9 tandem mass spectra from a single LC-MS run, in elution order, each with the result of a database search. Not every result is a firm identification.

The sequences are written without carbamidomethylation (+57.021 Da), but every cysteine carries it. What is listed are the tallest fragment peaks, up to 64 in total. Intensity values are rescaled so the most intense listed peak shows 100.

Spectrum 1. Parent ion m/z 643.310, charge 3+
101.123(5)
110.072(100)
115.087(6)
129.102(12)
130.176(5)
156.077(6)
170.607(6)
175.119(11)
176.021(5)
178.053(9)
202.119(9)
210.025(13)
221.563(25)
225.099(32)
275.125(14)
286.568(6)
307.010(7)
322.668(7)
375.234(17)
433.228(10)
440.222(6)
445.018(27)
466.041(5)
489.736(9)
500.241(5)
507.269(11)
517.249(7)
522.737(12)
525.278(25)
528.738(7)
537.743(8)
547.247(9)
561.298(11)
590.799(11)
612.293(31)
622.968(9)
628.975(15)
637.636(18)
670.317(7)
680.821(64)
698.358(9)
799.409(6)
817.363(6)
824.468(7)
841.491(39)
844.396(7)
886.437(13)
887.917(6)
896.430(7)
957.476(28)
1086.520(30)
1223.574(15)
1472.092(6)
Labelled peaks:
imm H	110.07
y1	175.12
b2	225.10
internal-HH	275.13
y3	375.23
y5	561.30
y11(2+)	612.29
y12(2+)	680.82
y6	698.36
y7	799.41
y8	886.44
y9	957.48
y10	1086.52
y11	1223.57
Peptide: HSVSRHHEASTHADISR isolated at M+1
Certainty: good
Calculated monoisotopic mass: 1925.9205 Da
Share of listed intensity explained: 49%
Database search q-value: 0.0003
Protein: Filaggrin (FLG, P20930)

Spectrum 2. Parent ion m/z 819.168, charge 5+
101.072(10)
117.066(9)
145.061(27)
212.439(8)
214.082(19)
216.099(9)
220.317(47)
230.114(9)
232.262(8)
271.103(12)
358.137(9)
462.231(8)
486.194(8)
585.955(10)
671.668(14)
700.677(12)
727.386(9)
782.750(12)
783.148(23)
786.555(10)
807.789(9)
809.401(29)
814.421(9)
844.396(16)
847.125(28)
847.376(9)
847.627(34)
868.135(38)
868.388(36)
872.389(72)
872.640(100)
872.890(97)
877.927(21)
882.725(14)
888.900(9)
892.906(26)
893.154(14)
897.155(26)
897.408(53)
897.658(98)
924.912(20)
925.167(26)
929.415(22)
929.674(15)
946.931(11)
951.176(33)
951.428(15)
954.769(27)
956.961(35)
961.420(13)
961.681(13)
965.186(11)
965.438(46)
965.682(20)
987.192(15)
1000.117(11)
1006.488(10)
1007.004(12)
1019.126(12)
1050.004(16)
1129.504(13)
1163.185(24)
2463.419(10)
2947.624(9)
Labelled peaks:
imm Q	101.07
a2	117.07
b2	145.06
b3-H2O	214.08
b4-H2O	271.10
b5-H2O	358.14
y4	462.23
b6-H2O	486.19
y6	727.39
y15(2+)	809.40
y7	814.42
y16(2+)	877.93
y18(2+)	956.96
y28(3+)	1000.12
y19(2+)	1006.49
y29(3+)	1019.13
y20(2+)	1050.00
Peptide: GSSGSQVTNSEGHSEDSDTQSVSAHGQAGPHQQSHKESAR isolated at M+3
Certainty: good
Calculated monoisotopic mass: 4087.7837 Da
Share of listed intensity explained: 18%
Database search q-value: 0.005
Protein: Filaggrin (FLG, P20930)

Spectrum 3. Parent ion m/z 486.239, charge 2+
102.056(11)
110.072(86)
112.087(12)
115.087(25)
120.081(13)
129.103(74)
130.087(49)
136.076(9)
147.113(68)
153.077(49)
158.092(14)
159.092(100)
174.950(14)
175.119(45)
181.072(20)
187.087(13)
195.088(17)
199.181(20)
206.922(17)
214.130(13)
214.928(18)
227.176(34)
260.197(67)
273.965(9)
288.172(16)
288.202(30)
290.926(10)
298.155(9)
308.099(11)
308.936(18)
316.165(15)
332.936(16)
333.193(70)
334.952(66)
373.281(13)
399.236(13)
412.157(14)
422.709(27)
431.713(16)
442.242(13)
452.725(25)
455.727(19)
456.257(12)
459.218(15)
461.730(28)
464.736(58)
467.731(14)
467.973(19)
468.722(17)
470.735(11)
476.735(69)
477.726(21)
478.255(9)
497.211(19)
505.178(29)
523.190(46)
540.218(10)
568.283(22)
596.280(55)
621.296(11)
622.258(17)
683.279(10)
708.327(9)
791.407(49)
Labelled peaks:
imm H	110.07
y1-H2O	129.10
y1-NH3	130.09
y1	147.11
a1	153.08
imm W	159.09
b1	181.07
y2-NH3	316.17
y2	333.19
b4	412.16
parent-NH3(2+)	477.73
b5-NH3	523.19
b5	540.22
b6-NH3	622.26
y7	791.41
Peptide: [Carbamyl]-HGSSQVWK
Certainty: good
Calculated monoisotopic mass: 970.4621 Da
Share of listed intensity explained: 39%
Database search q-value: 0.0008
Protein: Filaggrin-2 (FLG2, Q5D862)

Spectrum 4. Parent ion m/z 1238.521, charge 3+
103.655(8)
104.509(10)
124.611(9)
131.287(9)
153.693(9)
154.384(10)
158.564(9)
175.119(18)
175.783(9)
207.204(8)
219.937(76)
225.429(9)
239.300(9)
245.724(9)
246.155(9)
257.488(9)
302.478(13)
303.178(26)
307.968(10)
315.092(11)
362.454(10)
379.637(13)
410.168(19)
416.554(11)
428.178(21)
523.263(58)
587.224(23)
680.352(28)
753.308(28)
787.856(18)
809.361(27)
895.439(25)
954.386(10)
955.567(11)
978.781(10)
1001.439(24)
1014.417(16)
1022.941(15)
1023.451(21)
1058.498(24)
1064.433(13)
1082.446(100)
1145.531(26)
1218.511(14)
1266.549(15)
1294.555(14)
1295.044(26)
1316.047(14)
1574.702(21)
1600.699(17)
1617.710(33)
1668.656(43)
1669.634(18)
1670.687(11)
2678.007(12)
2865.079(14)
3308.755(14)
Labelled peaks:
y1	175.12
y2	246.16
y3	303.18
internal-PESN	428.18
y5	523.26
internal-PSGCGQ	587.22
b8	753.31
y14(2+)	809.36
y8	895.44
b11	954.39
y18-NH3(2+)	1014.42
y18(2+)	1022.94
y18(2+) isotope	1023.45
y9	1058.50
b12-H2O	1064.43
b12	1082.45
y10	1145.53
b14	1266.55
y24(2+)	1316.05
y14-NH3	1600.70
y14	1617.71
b18	1668.66
Peptide: GGQGHGCVSGGQPSGCGQPESNPCSQSYSQ[Deamidated]RGYGAR isolated at M+1
Certainty: good
Calculated monoisotopic mass: 3711.5234 Da
Share of listed intensity explained: 53%
Protein: Filaggrin-2 (FLG2, Q5D862)

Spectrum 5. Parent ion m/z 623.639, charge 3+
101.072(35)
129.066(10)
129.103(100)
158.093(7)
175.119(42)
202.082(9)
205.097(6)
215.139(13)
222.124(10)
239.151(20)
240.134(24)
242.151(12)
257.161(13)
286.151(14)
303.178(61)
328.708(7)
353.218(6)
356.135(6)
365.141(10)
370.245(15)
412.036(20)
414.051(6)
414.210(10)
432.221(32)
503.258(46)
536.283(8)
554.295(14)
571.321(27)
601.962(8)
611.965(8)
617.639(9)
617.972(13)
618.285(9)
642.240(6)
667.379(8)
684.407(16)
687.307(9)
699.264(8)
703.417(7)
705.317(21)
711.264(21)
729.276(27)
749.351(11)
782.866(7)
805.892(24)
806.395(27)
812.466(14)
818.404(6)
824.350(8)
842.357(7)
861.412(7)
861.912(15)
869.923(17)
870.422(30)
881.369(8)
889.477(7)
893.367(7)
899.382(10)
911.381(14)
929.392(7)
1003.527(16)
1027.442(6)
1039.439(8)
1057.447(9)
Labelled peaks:
imm Q	101.07
y1-NH3	158.09
y1	175.12
internal-SN	202.08
b2-H2O	239.15
b2-NH3	240.13
internal-QI	242.15
b2	257.16
y2-NH3	286.15
y2	303.18
b3-NH3	353.22
y6-H2O(2+)	356.14
y6(2+)	365.14
b3	370.25
y3-H2O	414.21
y3	432.22
y4	503.26
b5-NH3	554.30
b5	571.32
parent-H2O(3+)	617.64
parent-H2O(3+) isotope	617.97
y5	642.24
b6-NH3	667.38
b6	684.41
y6-H2O	711.26
y6	729.28
b7	812.47
y7-H2O	824.35
y7	842.36
y15-H2O(2+)	861.91
y8-H2O	911.38
y8	929.39
y9-H2O	1039.44
y9	1057.45
Peptide: KQISNLQQSISDAEQR + an aluminium ion in place of three protons (+23.958 Da) (site open)
Certainty: good
Protein: Keratin, type II cytoskeletal 1 (KRT1, P04264)

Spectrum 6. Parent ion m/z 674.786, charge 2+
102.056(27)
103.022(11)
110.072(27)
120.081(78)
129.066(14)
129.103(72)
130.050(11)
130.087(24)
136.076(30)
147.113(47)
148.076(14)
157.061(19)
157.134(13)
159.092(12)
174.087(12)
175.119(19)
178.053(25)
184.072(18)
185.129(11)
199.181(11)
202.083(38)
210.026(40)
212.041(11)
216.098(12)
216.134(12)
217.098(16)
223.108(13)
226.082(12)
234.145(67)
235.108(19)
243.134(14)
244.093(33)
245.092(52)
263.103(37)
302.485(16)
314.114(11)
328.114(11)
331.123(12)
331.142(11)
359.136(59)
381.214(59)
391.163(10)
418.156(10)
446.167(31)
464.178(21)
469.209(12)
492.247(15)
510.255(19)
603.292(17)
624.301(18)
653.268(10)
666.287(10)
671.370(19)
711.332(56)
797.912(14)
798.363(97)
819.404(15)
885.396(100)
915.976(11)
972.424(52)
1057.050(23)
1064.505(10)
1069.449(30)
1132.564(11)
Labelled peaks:
imm E	102.06
imm F	120.08
y1-H2O	129.10
y1-NH3	130.09
y1	147.11
a1	148.08
internal-SN-CO	174.09
internal-SN-H2O	184.07
internal-SN	202.08
internal-NE-CO	216.10
y2-H2O	216.13
internal-NE-H2O	226.08
y2	234.15
a2	235.11
internal-NE	244.09
b2-H2O	245.09
b2	263.10
internal-SNE	331.12
b3-H2O	359.14
y3	381.21
internal-NEF	391.16
internal-SSNE	418.16
b4-H2O	446.17
b4	464.18
y4-H2O	492.25
y4	510.26
y5	624.30
y6	711.33
y7	798.36
y8	885.40
y9	972.42
y10-NH3	1069.45
Peptide: [Formyl]-FSNSSSSNEFSK
Certainty: good
Calculated monoisotopic mass: 1347.5579 Da
Share of listed intensity explained: 70%
Protein: Filaggrin-2 (FLG2, Q5D862)

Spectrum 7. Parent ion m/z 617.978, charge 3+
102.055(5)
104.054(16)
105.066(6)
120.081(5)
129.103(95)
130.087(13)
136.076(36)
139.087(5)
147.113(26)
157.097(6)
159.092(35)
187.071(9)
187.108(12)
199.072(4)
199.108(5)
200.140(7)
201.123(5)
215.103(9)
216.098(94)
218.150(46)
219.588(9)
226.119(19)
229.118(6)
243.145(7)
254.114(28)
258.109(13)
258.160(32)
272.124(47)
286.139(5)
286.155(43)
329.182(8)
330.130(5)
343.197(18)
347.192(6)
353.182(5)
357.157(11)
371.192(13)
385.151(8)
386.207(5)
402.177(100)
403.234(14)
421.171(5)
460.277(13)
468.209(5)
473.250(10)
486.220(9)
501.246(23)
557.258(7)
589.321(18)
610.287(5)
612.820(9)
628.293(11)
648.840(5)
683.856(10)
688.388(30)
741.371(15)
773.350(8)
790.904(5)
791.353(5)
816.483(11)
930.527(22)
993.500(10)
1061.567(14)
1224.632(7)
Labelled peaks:
imm E	102.06
imm M	104.05
a1	129.10
y1-NH3	130.09
imm Y	136.08
y1	147.11
b1	157.10
internal-DA	187.07
internal-DV-CO	187.11
y2-H2O	200.14
y2-NH3	201.12
internal-DV	215.10
y2	218.15
internal-VE	229.12
internal-NK	243.15
b2-H2O	254.11
internal-DAA	258.11
b2	272.12
internal-VDA	286.14
y5-H2O(2+)	286.16
y3-H2O	329.18
internal-DVD	330.13
a3	343.20
y3	347.19
b3-H2O	353.18
b3	371.19
internal-DAAY	421.17
y4	460.28
b4-H2O	468.21
b4	486.22
b5	557.26
y5	589.32
b6-H2O	610.29
y10(2+)	612.82
b6	628.29
y12(2+)	683.86
y6	688.39
y13(2+)	741.37
b7-H2O	773.35
y14(2+)	790.90
b7	791.35
y7	816.48
y8	930.53
y9	1061.57
y10	1224.63
Peptide: [Formyl]-KDVDAAYMNKVELEAK
Certainty: good
Calculated monoisotopic mass: 1850.9084 Da
Share of listed intensity explained: 63%
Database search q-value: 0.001

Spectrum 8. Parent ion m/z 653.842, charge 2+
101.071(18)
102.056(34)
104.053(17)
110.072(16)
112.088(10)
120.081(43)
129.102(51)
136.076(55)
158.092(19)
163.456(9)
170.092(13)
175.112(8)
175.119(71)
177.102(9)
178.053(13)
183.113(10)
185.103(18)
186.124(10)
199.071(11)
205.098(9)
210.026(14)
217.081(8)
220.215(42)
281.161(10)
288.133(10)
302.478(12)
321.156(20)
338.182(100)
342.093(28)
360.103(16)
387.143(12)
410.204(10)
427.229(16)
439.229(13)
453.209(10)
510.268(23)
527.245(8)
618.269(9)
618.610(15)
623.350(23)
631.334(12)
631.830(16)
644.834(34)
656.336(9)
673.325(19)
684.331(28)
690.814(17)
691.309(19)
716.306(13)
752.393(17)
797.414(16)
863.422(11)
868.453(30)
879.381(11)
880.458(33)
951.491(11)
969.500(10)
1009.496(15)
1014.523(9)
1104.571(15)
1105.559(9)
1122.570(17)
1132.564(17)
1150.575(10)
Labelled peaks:
imm E	102.06
imm R-NH3	112.09
imm Y	136.08
y1-NH3	158.09
y1	175.12
y2-NH3	321.16
y2	338.18
y3	439.23
y4	510.27
y5	623.35
parent-H2O(2+)	644.83
a6	656.34
b6	684.33
y6	752.39
b7	797.41
b8	868.45
b9-H2O	951.49
b9	969.50
a10	1104.57
b10	1132.56
Peptide: [Formyl]-ARLEGEIATYR
Certainty: tentative

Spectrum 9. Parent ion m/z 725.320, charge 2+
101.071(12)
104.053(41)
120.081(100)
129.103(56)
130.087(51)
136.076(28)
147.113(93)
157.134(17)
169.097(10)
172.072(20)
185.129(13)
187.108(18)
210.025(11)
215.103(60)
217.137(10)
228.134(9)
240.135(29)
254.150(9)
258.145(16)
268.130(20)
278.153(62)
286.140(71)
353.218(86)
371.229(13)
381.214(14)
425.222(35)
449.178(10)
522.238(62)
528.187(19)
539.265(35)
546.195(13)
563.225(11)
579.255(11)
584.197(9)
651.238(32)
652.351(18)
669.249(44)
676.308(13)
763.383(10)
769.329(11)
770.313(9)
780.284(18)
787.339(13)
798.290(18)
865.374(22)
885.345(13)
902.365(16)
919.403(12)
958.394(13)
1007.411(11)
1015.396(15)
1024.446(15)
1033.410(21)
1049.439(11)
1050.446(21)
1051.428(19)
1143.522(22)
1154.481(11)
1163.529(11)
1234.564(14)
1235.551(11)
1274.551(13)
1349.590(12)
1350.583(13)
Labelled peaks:
imm M	104.05
imm F	120.08
y1-H2O	129.10
y1-NH3	130.09
y1	147.11
internal-AL-CO	157.13
internal-AL	185.13
a2	187.11
b2	215.10
internal-IN	228.13
a3	258.15
b3-H2O	268.13
y2	278.15
b3	286.14
b4-H2O	381.21
y3	425.22
y4-NH3	522.24
y4	539.27
y5	652.35
b7-H2O	780.28
y6-H2O	787.34
b7	798.29
y7-H2O	902.37
b9-H2O	1007.41
y8-H2O	1033.41
b10-H2O	1154.48
Peptide: VDALMDEINFMK + an aluminium ion in place of three protons (+23.958 Da) (site open)
Certainty: good
Protein: Keratin, type II cytoskeletal 5 (KRT5, P13647)

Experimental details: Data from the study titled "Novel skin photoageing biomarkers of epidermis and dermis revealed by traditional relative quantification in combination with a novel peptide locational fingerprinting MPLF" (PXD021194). The sample derives from Homo sapiens. For digestion, trypsin was used. Fragmentation by HCD; spectra measured on Q Exactive.